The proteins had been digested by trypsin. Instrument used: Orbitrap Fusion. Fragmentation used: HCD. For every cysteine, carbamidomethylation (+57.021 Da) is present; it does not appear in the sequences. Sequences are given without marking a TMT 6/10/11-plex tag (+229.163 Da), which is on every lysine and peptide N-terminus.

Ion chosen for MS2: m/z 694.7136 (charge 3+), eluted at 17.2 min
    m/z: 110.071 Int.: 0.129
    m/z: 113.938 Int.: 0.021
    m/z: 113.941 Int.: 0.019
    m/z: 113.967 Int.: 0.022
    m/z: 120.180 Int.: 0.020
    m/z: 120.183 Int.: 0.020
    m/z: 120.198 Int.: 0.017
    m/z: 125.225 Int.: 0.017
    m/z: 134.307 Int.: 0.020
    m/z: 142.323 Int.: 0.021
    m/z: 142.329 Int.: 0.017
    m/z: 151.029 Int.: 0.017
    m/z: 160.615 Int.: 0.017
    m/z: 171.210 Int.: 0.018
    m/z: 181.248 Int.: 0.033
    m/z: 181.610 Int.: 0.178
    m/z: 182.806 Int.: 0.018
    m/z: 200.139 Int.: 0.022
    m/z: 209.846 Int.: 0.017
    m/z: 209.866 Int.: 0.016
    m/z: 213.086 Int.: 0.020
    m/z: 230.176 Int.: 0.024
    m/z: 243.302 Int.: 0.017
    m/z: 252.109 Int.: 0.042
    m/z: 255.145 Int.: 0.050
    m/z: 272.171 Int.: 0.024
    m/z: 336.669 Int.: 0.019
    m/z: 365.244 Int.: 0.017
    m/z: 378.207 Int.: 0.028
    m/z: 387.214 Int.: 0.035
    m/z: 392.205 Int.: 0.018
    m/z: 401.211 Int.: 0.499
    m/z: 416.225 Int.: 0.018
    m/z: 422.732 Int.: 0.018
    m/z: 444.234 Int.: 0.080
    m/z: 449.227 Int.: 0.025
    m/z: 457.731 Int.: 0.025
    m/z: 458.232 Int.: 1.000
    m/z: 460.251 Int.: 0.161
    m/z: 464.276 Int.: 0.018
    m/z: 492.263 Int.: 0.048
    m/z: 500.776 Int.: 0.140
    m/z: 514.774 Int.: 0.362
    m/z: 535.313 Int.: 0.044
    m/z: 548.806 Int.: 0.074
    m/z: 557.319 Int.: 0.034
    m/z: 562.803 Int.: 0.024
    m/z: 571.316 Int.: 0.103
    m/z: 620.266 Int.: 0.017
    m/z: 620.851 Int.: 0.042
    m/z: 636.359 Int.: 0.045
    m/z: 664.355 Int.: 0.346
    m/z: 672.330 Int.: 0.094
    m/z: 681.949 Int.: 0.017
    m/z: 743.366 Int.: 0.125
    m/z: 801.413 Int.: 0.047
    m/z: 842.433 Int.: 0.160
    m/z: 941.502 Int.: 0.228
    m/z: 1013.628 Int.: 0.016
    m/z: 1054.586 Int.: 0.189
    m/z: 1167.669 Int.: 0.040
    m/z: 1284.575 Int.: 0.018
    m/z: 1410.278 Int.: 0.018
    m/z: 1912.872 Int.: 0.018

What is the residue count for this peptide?
Peptide length = 17 residues.

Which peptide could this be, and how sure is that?
YAAEHNIIVVAPDTSPR [firm, 99%]

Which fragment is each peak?
110.071  imm H
213.086  int(PD)
252.109  int(HN)
255.145  y2-NH3
272.171  y2
336.669  y6++
365.244  a1
392.205  b5-H2O++
401.211  b5++
449.227  b6-H2O++
458.232  b6++
460.251  y4
464.276  b2
514.774  b7++
535.313  b3
562.803  b8-NH3++
571.316  b8++
620.851  b9++
636.359  a4
664.355  b4
672.330  y6
743.366  y7
801.413  b5
842.433  y8
941.502  y9
1054.586  y10
1167.669  y11

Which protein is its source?
S-formylglutathione hydrolase FrmB (frmB, Q8X5J5), residues 68 to 84; it is shared, with other genes numbering 1.

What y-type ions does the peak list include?
y2, y4, y6, y7, y8, y9, y10 and y11.

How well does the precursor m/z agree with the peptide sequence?
By calculation the m/z is 694.7109, which means an error of +3.9 ppm.